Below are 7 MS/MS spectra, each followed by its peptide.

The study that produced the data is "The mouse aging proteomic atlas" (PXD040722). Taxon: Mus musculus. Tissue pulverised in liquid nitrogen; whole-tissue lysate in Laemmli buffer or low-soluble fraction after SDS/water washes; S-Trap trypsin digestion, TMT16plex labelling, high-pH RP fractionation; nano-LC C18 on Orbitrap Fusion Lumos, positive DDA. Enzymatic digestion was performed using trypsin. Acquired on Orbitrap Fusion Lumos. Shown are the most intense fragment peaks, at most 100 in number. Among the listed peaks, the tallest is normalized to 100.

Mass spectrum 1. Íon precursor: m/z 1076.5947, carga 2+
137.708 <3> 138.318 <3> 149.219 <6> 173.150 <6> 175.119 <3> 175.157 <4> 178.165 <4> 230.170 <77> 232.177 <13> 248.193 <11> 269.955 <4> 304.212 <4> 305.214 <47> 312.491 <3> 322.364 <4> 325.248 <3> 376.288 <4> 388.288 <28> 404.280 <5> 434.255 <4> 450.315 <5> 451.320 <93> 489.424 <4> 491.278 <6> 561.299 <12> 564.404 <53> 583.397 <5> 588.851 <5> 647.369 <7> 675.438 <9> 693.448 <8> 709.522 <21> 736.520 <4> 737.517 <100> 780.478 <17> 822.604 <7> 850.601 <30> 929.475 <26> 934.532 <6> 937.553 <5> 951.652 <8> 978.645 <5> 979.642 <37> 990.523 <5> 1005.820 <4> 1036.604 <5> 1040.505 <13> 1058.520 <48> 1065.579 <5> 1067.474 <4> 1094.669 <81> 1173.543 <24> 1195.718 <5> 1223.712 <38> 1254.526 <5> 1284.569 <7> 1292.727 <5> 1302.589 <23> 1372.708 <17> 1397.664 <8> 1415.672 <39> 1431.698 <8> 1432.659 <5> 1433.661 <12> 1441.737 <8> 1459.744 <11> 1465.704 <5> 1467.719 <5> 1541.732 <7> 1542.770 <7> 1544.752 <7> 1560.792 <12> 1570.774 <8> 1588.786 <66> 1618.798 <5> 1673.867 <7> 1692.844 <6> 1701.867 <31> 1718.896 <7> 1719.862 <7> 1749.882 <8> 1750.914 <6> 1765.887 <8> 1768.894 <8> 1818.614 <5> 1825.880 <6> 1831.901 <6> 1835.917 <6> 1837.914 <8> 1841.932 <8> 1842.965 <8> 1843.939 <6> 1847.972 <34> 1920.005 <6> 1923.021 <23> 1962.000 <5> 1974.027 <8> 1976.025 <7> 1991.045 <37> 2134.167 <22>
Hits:
1) [+304.2071]-K[+304.2071]LEDEC[+45.9877]SELK[+304.2071] (fairly high)
Neutral mass: 2151.175 Da
Labelled peaks:
305.21 → whole tag
451.32 → y1
564.40 → y2
675.44 → y3-H2O
693.45 → y3
709.52 → a1
737.52 → b1
780.48 → y4
822.60 → a2
850.60 → b2
929.48 → y5
951.65 → a3
979.64 → b3
1040.51 → y6-H2O
1058.52 → y6
1094.67 → b4
1173.54 → y7
1195.72 → a5
1223.71 → b5
1284.57 → y8-H2O
1302.59 → y8
1372.71 → b6
1397.66 → y9-H2O
1415.67 → y9
1441.74 → b7-H2O
1459.74 → b7
1560.79 → a8
1570.77 → b8-H2O
1588.79 → b8
1673.87 → a9
1701.87 → b9

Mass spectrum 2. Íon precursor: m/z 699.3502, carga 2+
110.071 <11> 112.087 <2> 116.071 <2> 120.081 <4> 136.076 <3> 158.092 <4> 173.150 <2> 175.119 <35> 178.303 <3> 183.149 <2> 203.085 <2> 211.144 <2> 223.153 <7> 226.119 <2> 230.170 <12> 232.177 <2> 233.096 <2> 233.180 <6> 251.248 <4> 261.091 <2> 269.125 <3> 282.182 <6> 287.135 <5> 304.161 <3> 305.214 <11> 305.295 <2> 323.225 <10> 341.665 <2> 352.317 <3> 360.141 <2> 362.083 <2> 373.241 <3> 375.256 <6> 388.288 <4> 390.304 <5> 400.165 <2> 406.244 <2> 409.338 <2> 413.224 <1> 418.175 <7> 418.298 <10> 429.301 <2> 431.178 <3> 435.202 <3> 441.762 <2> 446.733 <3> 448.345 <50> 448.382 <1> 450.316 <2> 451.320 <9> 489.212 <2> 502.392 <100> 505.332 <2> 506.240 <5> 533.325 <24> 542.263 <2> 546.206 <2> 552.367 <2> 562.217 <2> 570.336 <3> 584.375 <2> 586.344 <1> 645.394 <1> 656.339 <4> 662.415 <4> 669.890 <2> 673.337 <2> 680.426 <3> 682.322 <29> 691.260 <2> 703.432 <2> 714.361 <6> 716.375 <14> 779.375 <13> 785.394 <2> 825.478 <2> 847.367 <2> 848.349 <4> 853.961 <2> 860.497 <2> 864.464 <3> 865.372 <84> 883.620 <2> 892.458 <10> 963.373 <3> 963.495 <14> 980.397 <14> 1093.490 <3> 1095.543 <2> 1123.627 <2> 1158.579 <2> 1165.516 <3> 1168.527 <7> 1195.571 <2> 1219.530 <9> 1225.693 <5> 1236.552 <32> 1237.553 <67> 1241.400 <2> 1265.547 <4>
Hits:
1) [+304.2071]-LDC[+45.9877]PLAMER (fairly high)
Neutral mass: 1396.686 Da
Labelled peaks:
112.09 → imm R-NH3
158.09 → y1-NH3
175.12 → y1
282.18 → PLA internal
287.14 → y2-NH3
304.16 → y2
305.21 → whole tag
360.14 → C[+45.9877]PL internal
362.08 → DC[+45.9877]P internal
390.30 → a1
413.22 → PLAM internal
418.18 → y3-NH3
418.30 → b1
431.18 → C[+45.9877]PLA internal
435.20 → y3
489.21 → y4-NH3
505.33 → a2
506.24 → y4
533.33 → b2
542.26 → PLAME internal
682.32 → b3
716.38 → y6
779.38 → b4
847.37 → y7-H2O
848.35 → y7-NH3
864.46 → a5
865.37 → y7
892.46 → b5
963.37 → y8-NH3
963.50 → b6
980.40 → y8

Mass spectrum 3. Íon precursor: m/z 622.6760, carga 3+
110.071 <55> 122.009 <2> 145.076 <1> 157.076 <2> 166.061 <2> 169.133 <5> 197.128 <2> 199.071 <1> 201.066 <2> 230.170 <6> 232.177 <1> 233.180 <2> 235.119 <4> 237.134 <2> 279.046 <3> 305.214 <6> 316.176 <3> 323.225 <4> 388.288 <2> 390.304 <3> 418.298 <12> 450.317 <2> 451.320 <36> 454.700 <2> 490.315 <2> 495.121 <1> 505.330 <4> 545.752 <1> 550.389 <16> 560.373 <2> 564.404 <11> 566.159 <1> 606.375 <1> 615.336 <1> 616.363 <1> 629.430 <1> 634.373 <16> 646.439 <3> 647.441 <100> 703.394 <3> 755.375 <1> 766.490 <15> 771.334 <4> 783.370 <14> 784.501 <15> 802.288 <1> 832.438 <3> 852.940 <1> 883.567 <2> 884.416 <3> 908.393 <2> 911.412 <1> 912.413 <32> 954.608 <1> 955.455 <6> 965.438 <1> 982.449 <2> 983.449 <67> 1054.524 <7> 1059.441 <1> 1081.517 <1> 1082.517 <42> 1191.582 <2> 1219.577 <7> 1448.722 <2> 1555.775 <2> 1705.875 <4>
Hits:
1) [+304.2071]-ISEC[+45.9877]EAVHPVK[+304.2071] (fairly high)
Neutral mass: 1865.006 Da
Labelled peaks:
110.07 → imm H
169.13 → PV-CO internal
197.13 → PV internal
235.12 → HP internal
237.13 → VH internal
279.05 → EC[+45.9877] internal
305.21 → whole tag
390.30 → a1
418.30 → b1
451.32 → y1
495.12 → SEC[+45.9877]E internal
505.33 → b2
550.39 → y2
606.38 → a3
616.36 → b3-H2O
629.43 → y3-H2O
634.37 → b3
647.44 → y3
755.38 → a4
766.49 → y4-H2O
783.37 → b4
784.50 → y4
883.57 → y5
884.42 → a5
912.41 → b5
954.61 → y6
955.46 → a6
965.44 → b6-H2O
983.45 → b6
1054.52 → a7
1082.52 → b7
1191.58 → a8
1219.58 → b8
1448.72 → y10

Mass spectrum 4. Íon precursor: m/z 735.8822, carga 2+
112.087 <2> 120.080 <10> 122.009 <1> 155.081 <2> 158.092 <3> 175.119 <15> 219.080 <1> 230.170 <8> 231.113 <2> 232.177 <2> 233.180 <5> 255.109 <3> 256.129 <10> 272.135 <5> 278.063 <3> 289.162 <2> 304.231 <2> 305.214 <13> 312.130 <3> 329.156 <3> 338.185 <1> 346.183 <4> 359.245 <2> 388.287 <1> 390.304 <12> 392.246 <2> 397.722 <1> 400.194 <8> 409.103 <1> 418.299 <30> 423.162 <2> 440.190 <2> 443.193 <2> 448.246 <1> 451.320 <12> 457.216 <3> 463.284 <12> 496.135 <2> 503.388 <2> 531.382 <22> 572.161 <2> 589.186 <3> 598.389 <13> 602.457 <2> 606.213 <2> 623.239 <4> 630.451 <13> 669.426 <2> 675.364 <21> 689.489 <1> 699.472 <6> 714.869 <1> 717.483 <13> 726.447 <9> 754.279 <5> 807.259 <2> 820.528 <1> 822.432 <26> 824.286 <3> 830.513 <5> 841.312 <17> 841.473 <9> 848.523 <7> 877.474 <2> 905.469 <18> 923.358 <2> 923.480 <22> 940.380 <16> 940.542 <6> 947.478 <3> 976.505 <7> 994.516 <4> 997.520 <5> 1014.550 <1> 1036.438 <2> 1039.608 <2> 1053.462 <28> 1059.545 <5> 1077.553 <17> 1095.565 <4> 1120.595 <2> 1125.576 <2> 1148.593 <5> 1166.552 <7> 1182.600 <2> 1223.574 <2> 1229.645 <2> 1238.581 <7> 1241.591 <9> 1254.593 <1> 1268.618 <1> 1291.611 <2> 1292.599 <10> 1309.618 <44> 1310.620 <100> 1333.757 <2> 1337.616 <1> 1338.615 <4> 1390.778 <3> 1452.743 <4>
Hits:
1) [+304.2071]-LLVSMC[+45.9877]QGNR (fairly high)
Neutral mass: 1469.750 Da
Labelled peaks:
112.09 → imm R-NH3
158.09 → y1-NH3
175.12 → y1
272.14 → y2-NH3
289.16 → y2
305.21 → whole tag
329.16 → y3-NH3
346.18 → y3
390.30 → a1
409.10 → MC[+45.9877]Q internal
418.30 → b1
457.22 → y4-NH3
496.14 → SMC[+45.9877]Q internal
503.39 → a2
531.38 → b2
602.46 → a3
606.21 → y5-NH3
623.24 → y5
630.45 → b3
689.49 → a4
699.47 → b4-H2O
717.48 → b4
754.28 → y6
820.53 → a5
824.29 → y7-NH3
830.51 → b5-H2O
841.31 → y7
848.52 → b5
923.36 → y8-NH3
940.38 → y8
997.52 → b6
1036.44 → y9-NH3
1053.46 → y9
1125.58 → b7
1182.60 → b8

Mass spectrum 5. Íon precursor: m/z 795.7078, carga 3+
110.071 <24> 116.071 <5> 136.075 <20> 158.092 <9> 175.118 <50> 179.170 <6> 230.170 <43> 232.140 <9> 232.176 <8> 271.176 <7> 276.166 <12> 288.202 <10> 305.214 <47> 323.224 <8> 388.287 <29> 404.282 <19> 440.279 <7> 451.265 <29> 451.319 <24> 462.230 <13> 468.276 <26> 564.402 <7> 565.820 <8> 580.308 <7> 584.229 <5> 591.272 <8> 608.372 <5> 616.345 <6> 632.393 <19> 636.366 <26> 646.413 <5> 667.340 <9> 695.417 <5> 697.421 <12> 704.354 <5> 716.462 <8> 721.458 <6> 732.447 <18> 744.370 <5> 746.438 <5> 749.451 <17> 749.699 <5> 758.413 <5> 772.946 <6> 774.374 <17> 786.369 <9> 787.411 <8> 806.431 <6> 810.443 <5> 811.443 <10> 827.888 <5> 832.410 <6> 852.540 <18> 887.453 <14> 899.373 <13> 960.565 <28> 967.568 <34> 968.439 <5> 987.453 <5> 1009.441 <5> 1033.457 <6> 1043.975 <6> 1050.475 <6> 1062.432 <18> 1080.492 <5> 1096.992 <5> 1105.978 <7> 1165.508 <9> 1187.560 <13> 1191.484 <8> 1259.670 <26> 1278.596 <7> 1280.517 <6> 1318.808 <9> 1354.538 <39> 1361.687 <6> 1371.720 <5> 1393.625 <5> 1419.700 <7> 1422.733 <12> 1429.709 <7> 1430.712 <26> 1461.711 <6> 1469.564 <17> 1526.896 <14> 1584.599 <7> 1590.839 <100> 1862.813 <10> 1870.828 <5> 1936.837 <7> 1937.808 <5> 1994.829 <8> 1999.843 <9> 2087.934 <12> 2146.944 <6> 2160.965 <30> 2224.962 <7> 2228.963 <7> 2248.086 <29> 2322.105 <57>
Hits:
1) [+304.2071]-K[+304.2071]DDYEYC[+45.9877]M[+15.9949]SEYLR (fairly high)
Neutral mass: 2384.102 Da
Labelled peaks:
136.08 → imm Y
158.09 → y1-NH3
175.12 → y1
271.18 → y2-NH3
288.20 → y2
305.21 → whole tag
451.27 → y3
565.82 → b4²⁺
580.31 → y4
667.34 → y5
774.37 → precursor-CH4SO³⁺
786.37 → b7²⁺
852.54 → b2
899.37 → y7-CH4SO
967.57 → b3
1062.43 → y8-CH4SO
1096.99 → b12-H2O²⁺
1191.48 → y9-CH4SO
1259.67 → b5
1354.54 → y10-CH4SO
1422.73 → b6
1469.56 → y11-CH4SO
1584.60 → y12-CH4SO

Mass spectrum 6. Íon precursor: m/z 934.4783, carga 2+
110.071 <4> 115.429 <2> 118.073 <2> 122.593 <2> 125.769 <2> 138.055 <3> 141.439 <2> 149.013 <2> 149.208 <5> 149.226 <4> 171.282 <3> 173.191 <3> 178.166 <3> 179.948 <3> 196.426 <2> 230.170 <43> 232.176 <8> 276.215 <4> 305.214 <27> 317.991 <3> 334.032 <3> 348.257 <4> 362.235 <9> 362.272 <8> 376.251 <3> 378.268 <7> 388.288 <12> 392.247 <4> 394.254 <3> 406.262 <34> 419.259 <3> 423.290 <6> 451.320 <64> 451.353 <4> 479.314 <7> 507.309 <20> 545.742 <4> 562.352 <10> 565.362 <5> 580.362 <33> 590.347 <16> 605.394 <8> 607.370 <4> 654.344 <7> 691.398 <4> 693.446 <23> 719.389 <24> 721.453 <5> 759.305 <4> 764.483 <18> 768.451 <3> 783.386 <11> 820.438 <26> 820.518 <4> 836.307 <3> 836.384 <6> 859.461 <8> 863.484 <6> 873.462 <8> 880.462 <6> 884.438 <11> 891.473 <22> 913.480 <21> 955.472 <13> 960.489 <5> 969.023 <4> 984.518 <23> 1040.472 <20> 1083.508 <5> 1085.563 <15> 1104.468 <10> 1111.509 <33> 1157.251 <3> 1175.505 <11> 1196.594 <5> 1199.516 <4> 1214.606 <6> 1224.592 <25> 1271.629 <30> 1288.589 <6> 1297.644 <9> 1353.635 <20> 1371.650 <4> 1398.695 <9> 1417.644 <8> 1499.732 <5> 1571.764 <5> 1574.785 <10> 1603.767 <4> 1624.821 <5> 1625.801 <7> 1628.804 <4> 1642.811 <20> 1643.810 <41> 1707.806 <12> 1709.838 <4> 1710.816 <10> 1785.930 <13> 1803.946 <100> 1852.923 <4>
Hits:
1) [+304.2071]-TTM[+15.9949]ETAC[+45.9877]ALEK[+304.2071] (fairly high)
Neutral mass: 1866.942 Da
Labelled peaks:
305.21 → whole tag
378.27 → a1
406.26 → b1
451.32 → y1
479.31 → a2
507.31 → b2
562.35 → y2-H2O
580.36 → y2
590.35 → b3-CH4SO
654.34 → b3
693.45 → y3
719.39 → b4-CH4SO
764.48 → y4
783.39 → b4
820.44 → b5-CH4SO
884.44 → b5
891.47 → b6-CH4SO
913.48 → y5
955.47 → b6
984.52 → y6
1040.47 → b7-CH4SO
1085.56 → y7
1104.47 → b7
1111.51 → b8-CH4SO
1175.51 → b8
1196.59 → y8-H2O
1214.61 → y8
1224.59 → b9-CH4SO
1288.59 → b9
1297.64 → y9-CH4SO
1353.64 → b10-CH4SO
1398.70 → y10-CH4SO
1417.64 → b10

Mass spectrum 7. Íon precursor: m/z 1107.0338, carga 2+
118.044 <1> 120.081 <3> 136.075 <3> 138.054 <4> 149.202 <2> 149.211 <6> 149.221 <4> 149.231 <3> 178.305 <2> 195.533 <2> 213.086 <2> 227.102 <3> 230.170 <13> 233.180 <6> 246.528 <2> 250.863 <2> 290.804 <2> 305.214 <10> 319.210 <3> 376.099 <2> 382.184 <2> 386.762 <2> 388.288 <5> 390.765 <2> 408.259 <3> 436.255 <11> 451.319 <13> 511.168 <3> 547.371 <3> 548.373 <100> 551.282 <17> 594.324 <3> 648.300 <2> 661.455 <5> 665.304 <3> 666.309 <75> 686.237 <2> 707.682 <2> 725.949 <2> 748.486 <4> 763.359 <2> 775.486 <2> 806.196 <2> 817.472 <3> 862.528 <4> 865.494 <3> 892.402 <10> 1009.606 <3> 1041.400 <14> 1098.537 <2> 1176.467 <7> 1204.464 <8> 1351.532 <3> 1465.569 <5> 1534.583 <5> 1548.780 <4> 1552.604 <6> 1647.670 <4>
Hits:
1) [+304.2071]-MDDPEC[+45.9877]YFNSLPK[+304.2071] (fairly high)
Neutral mass: 2212.053 Da
Labelled peaks:
120.08 → imm F
136.08 → imm Y
213.09 → DP internal
227.10 → PE internal
305.21 → whole tag
376.10 → PEC[+45.9877] internal
408.26 → a1
436.26 → b1
451.32 → y1
548.37 → y2
551.28 → b2
648.30 → b3-H2O
661.46 → y3
666.31 → b3
748.49 → y4
763.36 → b4
862.53 → y5
892.40 → b5
1009.61 → y6
1041.40 → b6
1176.47 → a7
1204.46 → b7
1351.53 → b8
1465.57 → b9
1534.58 → b10-H2O
1552.60 → b10
1647.67 → b11-H2O